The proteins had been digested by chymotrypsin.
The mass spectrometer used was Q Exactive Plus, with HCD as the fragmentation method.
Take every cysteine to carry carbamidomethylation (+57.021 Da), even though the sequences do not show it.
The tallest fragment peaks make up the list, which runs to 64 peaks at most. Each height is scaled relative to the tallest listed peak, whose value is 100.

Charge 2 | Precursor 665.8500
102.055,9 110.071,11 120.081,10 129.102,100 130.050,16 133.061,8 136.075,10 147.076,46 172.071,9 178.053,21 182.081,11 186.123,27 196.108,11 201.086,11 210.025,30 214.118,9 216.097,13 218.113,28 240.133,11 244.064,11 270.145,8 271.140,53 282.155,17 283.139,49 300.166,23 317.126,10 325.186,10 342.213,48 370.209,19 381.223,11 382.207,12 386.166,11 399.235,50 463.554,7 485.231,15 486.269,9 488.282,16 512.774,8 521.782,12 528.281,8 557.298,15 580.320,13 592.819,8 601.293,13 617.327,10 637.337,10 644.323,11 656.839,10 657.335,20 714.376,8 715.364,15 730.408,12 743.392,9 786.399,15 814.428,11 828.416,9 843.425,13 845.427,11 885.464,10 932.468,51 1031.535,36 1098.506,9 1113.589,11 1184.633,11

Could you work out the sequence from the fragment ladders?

The 2+ precursor at m/z 665.8500 corresponds to a neutral mass of 1329.685 Da.

Reading the y ions from the C-terminus, with water plus a proton (19.018) as the start:
y1 147.076: +128.058 = Q
y2 218.113: +71.037 = A
y? 488.282: +270.169 = a gap, not read here
y? 617.327: +129.045 = E
y? 730.408: +113.081 = L/I
y? 845.427: +115.019 = D
y? 932.468: +87.041 = S
y? 1031.535: +99.067 = V
Gap between the last y ion and the whole peptide (MH+): 299.16 = a gap (could be L/I + W, in either order)

In the b series, reading runs from the N-terminus and begins at a proton (1.007):
b2 172.071: +171.064 = a gap (could be G + N, in either order)
b3 300.166: +128.095 = K
b4 399.235: +99.069 = V
b5 486.269: +87.034 = S
b6 601.293: +115.024 = D
b7 714.376: +113.083 = L/I
b8 843.425: +129.049 = E
b? 1113.589: +270.164 = a gap (could be N + R, in either order)
b? 1184.633: +71.044 = A
Beyond the last b ion, up to the whole peptide (MH+, less water): 128.05 = Q

Result: (171.064 Da)KVSDLE(270.164 Da)AQ, incomplete where a mass is shown. Any L could be I.

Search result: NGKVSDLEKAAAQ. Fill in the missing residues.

The gap of 171.064 is NG, calculated 171.064.
The gap of 270.164 is KAA, calculated 270.169.
Peptide mass: 1329.689 Da (calculated).

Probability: 0.99
Fragment ions: y_1 (147.076); y_2 (218.113); y_5 (488.282); y_6 (617.327); y_7 (730.408); y_8 (845.427); y_9 (932.468); y_10 (1031.535); y_11²⁺ (580.320); b_2 (172.071); b_3 (300.166); b_4 (399.235); b_5 (486.269); b_6 (601.293); b_7 (714.376); b_8 (843.425); b_10²⁺ (521.782); b_11 (1113.589); b_11²⁺ (557.298); b_12 (1184.633); b_12²⁺ (592.819); y_1-NH3 (130.050); y_2-NH3 (201.086); y_3-H2O (271.140); y_8-NH3 (828.416); b_3-H2O (282.155); b_3-NH3 (283.139); b_4-H2O (381.223); b_4-NH3 (382.207); b_10-H2O²⁺ (512.774); p-H2O²⁺ (656.839); p-NH3²⁺ (657.335); internal-GK (186.123); internal-AAA (214.118); internal-KAAA (342.213); immonium E (102.055)